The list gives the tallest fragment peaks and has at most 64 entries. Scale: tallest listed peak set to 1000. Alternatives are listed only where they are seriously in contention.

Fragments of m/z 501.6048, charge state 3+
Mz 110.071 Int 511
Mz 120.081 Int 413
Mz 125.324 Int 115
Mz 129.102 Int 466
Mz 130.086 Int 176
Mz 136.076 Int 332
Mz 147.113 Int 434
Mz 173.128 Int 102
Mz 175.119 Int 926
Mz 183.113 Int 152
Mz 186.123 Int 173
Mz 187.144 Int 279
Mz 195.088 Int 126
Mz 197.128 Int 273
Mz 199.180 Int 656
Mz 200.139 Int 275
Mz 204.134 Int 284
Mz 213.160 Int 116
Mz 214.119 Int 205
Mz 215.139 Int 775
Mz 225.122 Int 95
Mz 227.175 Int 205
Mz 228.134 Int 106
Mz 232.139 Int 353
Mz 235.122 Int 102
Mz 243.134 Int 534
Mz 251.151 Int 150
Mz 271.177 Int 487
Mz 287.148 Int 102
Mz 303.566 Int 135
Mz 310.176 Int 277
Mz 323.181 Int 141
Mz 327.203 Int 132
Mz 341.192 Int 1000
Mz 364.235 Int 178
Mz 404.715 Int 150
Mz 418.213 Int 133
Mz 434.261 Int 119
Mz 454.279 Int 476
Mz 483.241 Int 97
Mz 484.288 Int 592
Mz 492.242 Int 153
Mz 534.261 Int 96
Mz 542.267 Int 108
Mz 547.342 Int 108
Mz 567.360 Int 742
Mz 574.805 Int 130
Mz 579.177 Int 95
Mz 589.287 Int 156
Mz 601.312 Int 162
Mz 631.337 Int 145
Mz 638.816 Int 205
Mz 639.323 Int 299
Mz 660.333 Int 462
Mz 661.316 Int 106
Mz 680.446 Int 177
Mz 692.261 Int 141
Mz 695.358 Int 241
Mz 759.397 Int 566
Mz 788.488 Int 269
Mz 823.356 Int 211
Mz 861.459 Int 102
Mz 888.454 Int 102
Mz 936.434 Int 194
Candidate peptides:
- ILDRC[Trioxidation]SSILIHGK, probability 0.70
Peaks accounted for: 110.071 is Imm-H | 129.102 is y1-H2O | 130.086 is y1-NH3 | 147.113 is y1 | 186.123 is y2-H2O | 199.180 is a2 | 204.134 is y2 | 227.175 is b2 | 323.181 is y3-H2O | 341.192 is y3 | 364.235 is LIH internal | 454.279 is y4 | 567.360 is y5 | 638.816 is y11 2+ | 639.323 is y11 2+ isotope | 680.446 is y6 | 695.358 is y12 2+ | 823.356 is b7 | 936.434 is b8

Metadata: The sample was taken from Bos taurus. Sample details: strain: German Holstein; material: kidney cortex and medulla; medium: total mixed ration, 15% crude protein. The protease here was trypsin. Instrument | Q Exactive HF.